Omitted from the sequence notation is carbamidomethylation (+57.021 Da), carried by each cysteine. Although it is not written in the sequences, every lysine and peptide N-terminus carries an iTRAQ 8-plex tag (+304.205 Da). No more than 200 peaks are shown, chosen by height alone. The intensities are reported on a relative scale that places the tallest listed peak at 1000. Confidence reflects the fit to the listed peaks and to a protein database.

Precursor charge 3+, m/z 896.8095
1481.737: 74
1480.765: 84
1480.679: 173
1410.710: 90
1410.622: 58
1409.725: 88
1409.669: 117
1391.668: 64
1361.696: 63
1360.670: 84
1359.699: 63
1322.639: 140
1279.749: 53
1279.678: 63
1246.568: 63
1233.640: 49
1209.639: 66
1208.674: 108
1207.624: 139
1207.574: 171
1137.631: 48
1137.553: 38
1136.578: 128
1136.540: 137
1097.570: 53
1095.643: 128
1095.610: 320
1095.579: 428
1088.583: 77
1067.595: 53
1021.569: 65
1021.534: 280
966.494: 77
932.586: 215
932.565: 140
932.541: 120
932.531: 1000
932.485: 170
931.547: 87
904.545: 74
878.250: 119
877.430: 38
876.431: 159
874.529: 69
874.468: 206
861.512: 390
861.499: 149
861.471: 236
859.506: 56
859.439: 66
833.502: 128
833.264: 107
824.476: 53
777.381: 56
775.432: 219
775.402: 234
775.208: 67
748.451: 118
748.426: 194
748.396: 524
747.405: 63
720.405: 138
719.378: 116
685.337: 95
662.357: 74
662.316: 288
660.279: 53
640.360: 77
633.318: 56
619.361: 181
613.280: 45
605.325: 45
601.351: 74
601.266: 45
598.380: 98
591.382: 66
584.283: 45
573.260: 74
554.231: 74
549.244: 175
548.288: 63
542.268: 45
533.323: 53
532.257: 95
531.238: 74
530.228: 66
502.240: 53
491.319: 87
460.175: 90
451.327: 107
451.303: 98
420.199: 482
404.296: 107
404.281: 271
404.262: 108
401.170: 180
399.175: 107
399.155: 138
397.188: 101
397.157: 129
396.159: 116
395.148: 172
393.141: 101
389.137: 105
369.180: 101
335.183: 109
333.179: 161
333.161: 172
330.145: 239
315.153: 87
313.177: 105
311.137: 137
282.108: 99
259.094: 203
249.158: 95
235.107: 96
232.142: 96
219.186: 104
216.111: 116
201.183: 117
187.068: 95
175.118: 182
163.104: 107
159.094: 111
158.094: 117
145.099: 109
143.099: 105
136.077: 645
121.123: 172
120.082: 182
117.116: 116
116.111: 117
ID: VSQELAYLASDADFVILEGMGR
ID confidence: secure
Other candidates: none
PTMs: only the fixed ones
Monoisotopic mass: 2687.3783 Da
Bond coverage: 20 of 21
Neutral mass: 2687.407 Da
Order not fixed by the main ion series: G19-M20
Identified fragments:
- reporter ion, 116.11
- reporter ion, 117.12
- immonium Y, 136.08
- y1-17, 158.09
- y1, 175.12
- y2, 232.14
- b1, 404.28
- y4, 420.20
- b2, 491.32
- y5-18, 531.24
- y5, 549.24
- a3, 591.38
- b3-18, 601.35
- b3, 619.36
- y6, 662.32
- b4, 748.43
- y7, 775.40
- a5, 833.50
- b5, 861.50
- y8, 874.47
- b6, 932.53
- y9, 1021.53
- a7, 1067.60
- b7, 1095.61
- y10, 1136.58
- y11, 1207.62
- b8, 1208.67
- y12, 1322.64
- y13-18, 1391.67
- y13, 1409.67
- y14, 1480.68

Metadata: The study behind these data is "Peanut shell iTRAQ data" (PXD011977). Taxonomy: Arachis hypogaea. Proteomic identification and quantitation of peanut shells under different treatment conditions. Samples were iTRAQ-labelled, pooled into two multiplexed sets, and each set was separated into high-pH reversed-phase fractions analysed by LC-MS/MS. Sample details: run type: fraction series; material: shell; extract: high-pH reversed-phase peptide fraction; itraq channels: mixed treatment conditions. Digestion enzyme: trypsin. Instrument of acquisition: TripleTOF 5600.